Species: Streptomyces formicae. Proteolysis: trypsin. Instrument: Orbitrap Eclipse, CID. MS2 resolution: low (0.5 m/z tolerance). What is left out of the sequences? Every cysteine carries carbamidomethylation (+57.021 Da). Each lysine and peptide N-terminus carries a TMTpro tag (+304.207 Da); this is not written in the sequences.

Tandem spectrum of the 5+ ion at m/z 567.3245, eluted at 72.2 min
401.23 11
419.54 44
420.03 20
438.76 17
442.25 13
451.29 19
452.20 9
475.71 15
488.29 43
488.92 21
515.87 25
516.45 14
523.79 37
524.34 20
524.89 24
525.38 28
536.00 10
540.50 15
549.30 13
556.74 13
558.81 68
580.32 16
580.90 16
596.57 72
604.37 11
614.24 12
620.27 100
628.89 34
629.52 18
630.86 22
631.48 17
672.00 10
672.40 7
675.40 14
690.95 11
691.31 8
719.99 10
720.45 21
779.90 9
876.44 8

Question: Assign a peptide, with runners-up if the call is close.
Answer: ADLASGGVALTDSNPEFKK
Confidence: 0.99
Other possibilities: -

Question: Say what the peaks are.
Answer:
451.29: y1 +K
628.89: y5++
558.81: y9+++
596.57: y10+++ +L
620.27: y11+++ +A
672.40: y13+++ +GV
691.31: y14+++ +G
604.37: b3 +ADL
675.40: b4 +A
876.44: b7 +SGG
523.79: b9++ +VA
630.86: b11++ +LT
580.32: b10++ or y4++